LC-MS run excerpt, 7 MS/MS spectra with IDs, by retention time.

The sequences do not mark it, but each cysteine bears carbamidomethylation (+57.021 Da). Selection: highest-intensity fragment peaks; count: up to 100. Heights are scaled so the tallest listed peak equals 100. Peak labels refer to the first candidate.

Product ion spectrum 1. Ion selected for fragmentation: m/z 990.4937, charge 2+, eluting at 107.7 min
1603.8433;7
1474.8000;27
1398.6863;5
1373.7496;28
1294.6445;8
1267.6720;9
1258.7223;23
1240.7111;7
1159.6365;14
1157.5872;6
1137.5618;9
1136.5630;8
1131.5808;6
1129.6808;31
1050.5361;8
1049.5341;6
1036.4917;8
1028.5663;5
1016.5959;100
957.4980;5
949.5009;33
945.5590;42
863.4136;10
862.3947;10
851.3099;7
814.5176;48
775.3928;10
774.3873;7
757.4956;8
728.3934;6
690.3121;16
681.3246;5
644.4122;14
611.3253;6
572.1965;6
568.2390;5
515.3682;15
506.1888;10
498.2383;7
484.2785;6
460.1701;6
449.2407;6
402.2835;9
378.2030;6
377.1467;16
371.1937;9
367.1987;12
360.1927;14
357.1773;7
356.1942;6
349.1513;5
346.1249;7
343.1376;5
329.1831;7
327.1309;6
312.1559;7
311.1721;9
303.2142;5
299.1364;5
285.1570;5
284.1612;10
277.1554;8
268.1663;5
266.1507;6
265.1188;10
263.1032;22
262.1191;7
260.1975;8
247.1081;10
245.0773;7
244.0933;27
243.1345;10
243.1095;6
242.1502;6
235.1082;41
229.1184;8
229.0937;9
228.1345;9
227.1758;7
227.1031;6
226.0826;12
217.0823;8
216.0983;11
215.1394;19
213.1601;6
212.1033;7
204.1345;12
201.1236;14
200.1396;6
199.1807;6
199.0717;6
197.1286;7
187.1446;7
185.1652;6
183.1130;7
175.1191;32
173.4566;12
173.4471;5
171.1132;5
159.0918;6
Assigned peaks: {"y1 +R": 175.1191, "y2 +K": 303.2142, "y3 +V": 402.2835, "y4 +I": 515.3682, "y5 +E": 644.4122, "y6 +I": 757.4956, "y7 +G": 814.5176, "y8 +M": 945.5590, "y9 +A": 1016.5959, "y10 +I": 1129.6808, "y11 +E": 1258.7223, "y12 +D": 1373.7496, "y13 +T": 1474.8000, "y14 +E": 1603.8433, "b2 +DF": 263.1032, "b3 +N": 377.1467, "b4 +E": 506.1888, "b7 +TDE": 851.3099, "y11-H2O": 1240.7111, "a2": 235.1082, "a3": 349.1513, "int GI": 171.1132, "int IV-CO": 185.1652, "int TD-H2O": 199.0717, "int IV": 213.1601, "int EI-CO": 215.1394, "int NE-CO": 216.0983, "int TD": 217.0823, "int NE-H2O": 226.0826, "int EI": 243.1345, "int NE": 244.0933, "int DE": 245.0773, "int FN": 262.1191, "int ETD": 346.1249, "int NETD": 460.1701}
Best hit: DFNETDEIAMGIEIVKR, 0.99
Mods: none

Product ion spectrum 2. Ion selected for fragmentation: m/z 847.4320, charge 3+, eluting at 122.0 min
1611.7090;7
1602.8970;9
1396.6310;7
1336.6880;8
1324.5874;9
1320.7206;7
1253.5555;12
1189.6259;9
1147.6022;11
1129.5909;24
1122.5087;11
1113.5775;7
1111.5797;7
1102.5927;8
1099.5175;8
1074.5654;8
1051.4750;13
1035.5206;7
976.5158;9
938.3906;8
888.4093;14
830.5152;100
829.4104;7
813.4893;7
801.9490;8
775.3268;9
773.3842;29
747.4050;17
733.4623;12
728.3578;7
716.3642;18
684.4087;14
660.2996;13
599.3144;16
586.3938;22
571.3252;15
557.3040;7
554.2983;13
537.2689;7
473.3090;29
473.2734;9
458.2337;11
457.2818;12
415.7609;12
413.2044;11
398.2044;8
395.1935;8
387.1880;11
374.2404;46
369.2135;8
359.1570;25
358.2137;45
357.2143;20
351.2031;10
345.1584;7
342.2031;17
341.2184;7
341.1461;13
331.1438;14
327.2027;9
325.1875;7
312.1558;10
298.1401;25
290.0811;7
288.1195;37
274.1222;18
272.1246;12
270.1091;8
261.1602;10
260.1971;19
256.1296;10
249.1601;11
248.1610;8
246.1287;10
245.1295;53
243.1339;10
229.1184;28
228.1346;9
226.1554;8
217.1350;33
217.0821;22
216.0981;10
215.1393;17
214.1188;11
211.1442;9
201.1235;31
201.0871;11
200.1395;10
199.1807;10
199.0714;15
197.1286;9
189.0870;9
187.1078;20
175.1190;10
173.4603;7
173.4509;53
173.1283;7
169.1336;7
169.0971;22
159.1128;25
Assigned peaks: {"y2 +LK": 260.1971, "y3 +N": 374.2404, "y4 +V": 473.3090, "y5 +L": 586.3938, "y6 +F": 733.4623, "y7 +P": 830.5152, "y7(2+)": 415.7609, "y11": 1320.7206, "y14 +GPK": 1602.8970, "y14(2+)": 801.9490, "y17(2+) +AYD": 976.5158, "b2 +VS": 187.1078, "b4 +EA": 387.1880, "b7 +AMA": 660.2996, "b9 +YD": 938.3906, "y3-NH3": 357.2143, "y7-NH3": 813.4893, "b2-H2O": 169.0971, "b3-H2O": 298.1401, "a2": 159.1128, "int DGP": 270.1091, "int EAA": 272.1246, "int AAM": 274.1222, "int SEA": 288.1195, "int LVN": 327.2027, "int AAMA": 345.1584, "int FIP": 358.2137, "int KDD": 359.1570, "int DGPK": 398.2044, "int PFLV": 457.2818, "int PFLVN": 571.3252, "int PFLVNL": 684.4087, "int PKDDFI": 716.3642}
Best hit: VSEAAMAYDGPKDDFIPFLVNLK, 0.99
Mods: none

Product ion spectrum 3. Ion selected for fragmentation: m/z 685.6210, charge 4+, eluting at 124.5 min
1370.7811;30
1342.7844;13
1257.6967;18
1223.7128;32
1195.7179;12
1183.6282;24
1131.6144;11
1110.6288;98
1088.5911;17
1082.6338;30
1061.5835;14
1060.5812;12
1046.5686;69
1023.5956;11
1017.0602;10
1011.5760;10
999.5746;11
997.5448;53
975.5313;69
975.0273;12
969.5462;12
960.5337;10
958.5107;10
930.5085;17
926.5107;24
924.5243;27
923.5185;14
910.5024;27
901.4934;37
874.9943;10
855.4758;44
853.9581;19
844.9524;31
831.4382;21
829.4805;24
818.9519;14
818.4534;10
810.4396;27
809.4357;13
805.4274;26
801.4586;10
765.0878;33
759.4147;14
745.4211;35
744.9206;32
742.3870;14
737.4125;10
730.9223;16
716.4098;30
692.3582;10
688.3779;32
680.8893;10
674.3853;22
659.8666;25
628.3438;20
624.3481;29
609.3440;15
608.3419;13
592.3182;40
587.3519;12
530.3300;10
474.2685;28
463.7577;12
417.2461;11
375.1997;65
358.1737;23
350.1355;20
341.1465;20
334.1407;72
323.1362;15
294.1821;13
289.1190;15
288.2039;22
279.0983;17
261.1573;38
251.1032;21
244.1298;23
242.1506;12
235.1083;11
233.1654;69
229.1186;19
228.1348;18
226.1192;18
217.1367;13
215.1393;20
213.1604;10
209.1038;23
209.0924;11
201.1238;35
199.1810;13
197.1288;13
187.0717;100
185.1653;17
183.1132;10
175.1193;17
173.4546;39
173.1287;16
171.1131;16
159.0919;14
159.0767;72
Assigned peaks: {"y2 +NK": 261.1573, "y3 +N": 375.1997, "y4 +V": 474.2685, "y5 +L": 587.3519, "y5(2+)": 294.1821, "y6 +S": 674.3853, "y7 +M": 805.4274, "y9 +GL": 975.5313, "y10 +A": 1046.5686, "y11 +H": 1183.6282, "y11(2+)": 592.3182, "y22(3+)": 765.0878, "b2 +GE": 187.0717, "b3 +F": 334.1407, "y2-NH3": 244.1298, "y3-NH3": 358.1737, "y9-NH3": 958.5107, "y19-NH3(2+)": 1017.0602, "a2": 159.0767, "int AGL": 242.1506}
Best hit: GEFISVGRLDNLAALHAGLMSLVNNK, 0.90
Mods: none

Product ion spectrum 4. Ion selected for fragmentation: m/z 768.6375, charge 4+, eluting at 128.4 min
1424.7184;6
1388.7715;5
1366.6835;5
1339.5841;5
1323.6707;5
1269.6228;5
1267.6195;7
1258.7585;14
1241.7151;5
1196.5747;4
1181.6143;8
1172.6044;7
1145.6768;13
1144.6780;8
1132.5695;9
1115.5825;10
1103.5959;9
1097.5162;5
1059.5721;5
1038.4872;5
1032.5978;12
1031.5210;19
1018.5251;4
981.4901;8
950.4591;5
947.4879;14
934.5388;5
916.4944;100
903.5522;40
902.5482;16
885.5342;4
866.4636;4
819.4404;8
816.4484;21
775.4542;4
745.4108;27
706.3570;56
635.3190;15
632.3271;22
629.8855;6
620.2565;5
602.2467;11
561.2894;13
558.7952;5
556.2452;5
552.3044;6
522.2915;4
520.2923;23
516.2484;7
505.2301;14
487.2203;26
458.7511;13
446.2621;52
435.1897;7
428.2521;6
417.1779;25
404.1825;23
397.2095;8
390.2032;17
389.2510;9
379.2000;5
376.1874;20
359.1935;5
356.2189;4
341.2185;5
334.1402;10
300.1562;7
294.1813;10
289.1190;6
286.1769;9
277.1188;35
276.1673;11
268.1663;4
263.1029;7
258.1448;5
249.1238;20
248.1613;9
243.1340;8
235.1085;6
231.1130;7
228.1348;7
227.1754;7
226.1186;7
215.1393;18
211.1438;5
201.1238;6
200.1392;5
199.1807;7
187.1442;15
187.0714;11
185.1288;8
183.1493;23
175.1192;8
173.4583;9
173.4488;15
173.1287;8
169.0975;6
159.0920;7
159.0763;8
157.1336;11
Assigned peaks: {"y2 +TK": 248.1613, "y4 +PT": 446.2621, "y5 +D": 561.2894, "y6 +A": 632.3271, "y7 +L": 745.4108, "y8 +A": 816.4484, "y9 +M": 947.4879, "y10 +A": 1018.5251, "y11 +P": 1115.5825, "y12 +G": 1172.6044, "b2 +DA": 187.0714, "b3 +F": 334.1402, "b4 +T": 435.1897, "y4-H2O": 428.2521, "b4-H2O": 417.1779, "b5-H2O": 516.2484, "a2": 159.0763, "int GPA": 226.1186, "int TVG": 258.1448, "int LAD": 300.1562, "int LADP": 397.2095}
Best hit: DAFTVGIVDDVTHTSLEVGPAMALADPTTK, 0.99
Mods: none

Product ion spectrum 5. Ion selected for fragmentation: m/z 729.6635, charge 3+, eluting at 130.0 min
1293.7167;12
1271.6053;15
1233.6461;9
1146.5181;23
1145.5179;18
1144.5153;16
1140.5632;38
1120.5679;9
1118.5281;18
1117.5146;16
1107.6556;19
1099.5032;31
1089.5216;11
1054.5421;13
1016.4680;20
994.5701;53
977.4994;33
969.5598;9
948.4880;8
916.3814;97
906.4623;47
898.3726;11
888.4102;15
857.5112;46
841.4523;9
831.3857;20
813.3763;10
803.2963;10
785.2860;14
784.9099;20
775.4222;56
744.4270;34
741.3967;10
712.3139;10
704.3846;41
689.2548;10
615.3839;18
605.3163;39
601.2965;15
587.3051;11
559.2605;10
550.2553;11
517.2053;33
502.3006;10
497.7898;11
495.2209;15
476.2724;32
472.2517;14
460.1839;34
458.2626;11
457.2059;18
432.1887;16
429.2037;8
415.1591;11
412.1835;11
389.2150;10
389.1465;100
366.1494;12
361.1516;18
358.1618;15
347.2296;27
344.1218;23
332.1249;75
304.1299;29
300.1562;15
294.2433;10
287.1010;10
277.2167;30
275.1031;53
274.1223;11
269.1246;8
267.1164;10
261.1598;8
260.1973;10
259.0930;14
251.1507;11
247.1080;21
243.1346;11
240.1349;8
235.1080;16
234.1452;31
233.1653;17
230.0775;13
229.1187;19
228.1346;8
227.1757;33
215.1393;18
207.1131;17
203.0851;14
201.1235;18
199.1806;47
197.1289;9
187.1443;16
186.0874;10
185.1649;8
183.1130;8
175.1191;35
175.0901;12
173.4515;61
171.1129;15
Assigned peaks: {"y2 +SK": 234.1452, "y3 +L": 347.2296, "y4 +E": 476.2724, "y5 +E": 605.3163, "y6 +V": 704.3846, "y7 +A": 775.4222, "y8 +M": 906.4623, "y9 +A": 977.4994, "y10 +Y": 1140.5632, "y11 +M": 1271.6053, "b2 +(-17.03)-QY": 275.1031, "b3 +G": 332.1249, "b4 +G": 389.1465, "b5 +A": 460.1839, "b6 +G": 517.2053, "b8 +GD": 689.2548, "b9 +N": 803.2963, "b10 +L": 916.3814, "y4-H2O": 458.2626, "y5-H2O": 587.3051, "b9-H2O": 785.2860, "b10-H2O": 898.3726, "a2": 247.1080, "a3": 304.1299, "a4": 361.1516, "a5": 432.1887, "int AV": 171.1129, "int AM-CO": 175.0901, "int LS-H2O": 183.1130, "int GGA": 186.0874, "int LS": 201.1235, "int AM": 203.0851, "int YA-CO": 207.1131, "int EL-CO": 215.1393, "int NL": 228.1346, "int VE": 229.1187, "int DN": 230.0775, "int YA": 235.1080, "int EL": 243.1346, "int EE": 259.0930, "int AMA": 274.1223, "int GDN": 287.1010, "int AVE": 300.1562, "int GGDN": 344.1218, "int VEE": 358.1618, "int MYA": 366.1494}
Best hit: (-17.03)-QYGGAGGDNLMYAMAVEELSK, 0.99
Mods: cyclisation to pyroglutamate on the N-terminus

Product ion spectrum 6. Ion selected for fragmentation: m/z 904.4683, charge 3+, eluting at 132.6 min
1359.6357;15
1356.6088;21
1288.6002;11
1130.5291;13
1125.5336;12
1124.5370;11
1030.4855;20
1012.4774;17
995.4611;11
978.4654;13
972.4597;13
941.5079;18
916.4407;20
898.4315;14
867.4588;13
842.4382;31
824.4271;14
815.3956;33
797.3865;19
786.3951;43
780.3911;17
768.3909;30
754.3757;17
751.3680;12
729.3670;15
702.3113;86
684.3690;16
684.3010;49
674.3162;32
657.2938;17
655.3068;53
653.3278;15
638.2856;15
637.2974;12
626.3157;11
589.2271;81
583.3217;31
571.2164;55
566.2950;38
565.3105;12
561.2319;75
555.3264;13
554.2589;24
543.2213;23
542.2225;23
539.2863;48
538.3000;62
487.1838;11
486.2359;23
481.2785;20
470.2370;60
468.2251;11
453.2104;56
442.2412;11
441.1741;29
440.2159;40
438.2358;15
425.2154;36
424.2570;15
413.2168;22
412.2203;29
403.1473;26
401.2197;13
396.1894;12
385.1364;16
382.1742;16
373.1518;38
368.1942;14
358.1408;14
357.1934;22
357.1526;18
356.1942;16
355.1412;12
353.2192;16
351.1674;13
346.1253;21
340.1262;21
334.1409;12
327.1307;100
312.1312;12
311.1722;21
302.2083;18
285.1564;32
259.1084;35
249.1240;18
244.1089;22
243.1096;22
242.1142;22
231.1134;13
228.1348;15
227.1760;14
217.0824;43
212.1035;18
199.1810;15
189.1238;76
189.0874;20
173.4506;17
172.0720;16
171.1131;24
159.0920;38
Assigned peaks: {"y2 +GL": 189.1238, "y3 +I": 302.2083, "b2 +SE": 217.0824, "b3 +E": 346.1253, "b4 +G": 403.1473, "b5 +W": 589.2271, "b6 +I": 702.3113, "b7 +I": 815.3956, "b8 +T": 916.4407, "b9 +N": 1030.4855, "b12 +PND": 1356.6088, "y2-H2O": 171.1131, "b4-H2O": 385.1364, "b5-H2O": 571.2164, "b6-H2O": 684.3010, "b7-H2O": 797.3865, "b8-H2O": 898.4315, "b9-H2O": 1012.4774, "a2": 189.0874, "a5": 561.2319, "a6": 674.3162, "int LGG": 228.1348, "int AGN": 243.1096, "int GNL": 285.1564, "int PND": 327.1307, "int EGW-H2O": 355.1412, "int AGNL": 356.1942, "int GWI": 357.1934, "int EGW": 373.1518, "int PNDI": 440.2159, "int NPND": 441.1741, "int EGWI": 486.2359, "int PNDIV": 539.2863, "int PNDIVS": 626.3157, "imm(W)": 159.0920}
Best hit: SEEGWIITNPNDIVSATLGGAGNLIGL, 0.90
Mods: none

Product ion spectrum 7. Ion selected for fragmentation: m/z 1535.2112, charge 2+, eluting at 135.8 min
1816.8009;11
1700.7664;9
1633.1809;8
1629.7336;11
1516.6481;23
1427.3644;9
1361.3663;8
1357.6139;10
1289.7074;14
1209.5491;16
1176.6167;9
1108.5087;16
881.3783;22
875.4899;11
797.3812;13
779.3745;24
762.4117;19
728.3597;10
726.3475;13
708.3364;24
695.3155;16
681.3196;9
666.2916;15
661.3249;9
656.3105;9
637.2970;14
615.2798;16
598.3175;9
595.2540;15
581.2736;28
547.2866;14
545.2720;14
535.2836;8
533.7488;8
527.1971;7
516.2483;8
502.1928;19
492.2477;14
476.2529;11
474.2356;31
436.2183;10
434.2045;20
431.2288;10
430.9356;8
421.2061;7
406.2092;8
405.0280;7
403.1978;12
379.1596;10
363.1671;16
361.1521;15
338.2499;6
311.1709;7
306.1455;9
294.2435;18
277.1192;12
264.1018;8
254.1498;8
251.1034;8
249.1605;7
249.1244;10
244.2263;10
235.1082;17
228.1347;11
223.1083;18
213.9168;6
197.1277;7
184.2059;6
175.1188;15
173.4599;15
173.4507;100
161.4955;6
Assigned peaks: {"y1 +R": 175.1188, "y5": 581.2736, "y6 +N": 695.3155, "y8 +GE": 881.3783, "y11 +GGI": 1108.5087, "y12 +T": 1209.5491, "y14 +CF": 1516.6481, "y15 +I": 1629.7336, "y16 +A": 1700.7664, "b2 +SY": 251.1034, "b4 +IG": 421.2061, "b5 +A": 492.2477, "b7 +YA": 726.3475, "b8 +A": 797.3812, "b4-H2O": 403.1978, "b5-H2O": 474.2356, "b6-H2O": 637.2970, "b7-H2O": 708.3364, "b8-H2O": 779.3745, "a2": 223.1083, "int GGI": 228.1347, "int AYA": 306.1455, "int GAYA": 363.1671}
Best hit: SYIGAYAAIMGGVDAICFTGGIGENSSMTR, 0.90
Mods: only the fixed ones

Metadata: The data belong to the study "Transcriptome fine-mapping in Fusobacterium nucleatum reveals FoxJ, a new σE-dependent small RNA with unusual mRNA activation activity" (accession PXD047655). Source organism: Fusobacterium nucleatum subsp. nucleatum ATCC 23726. Digestion: trypsin. Measured on Orbitrap Fusion (HCD).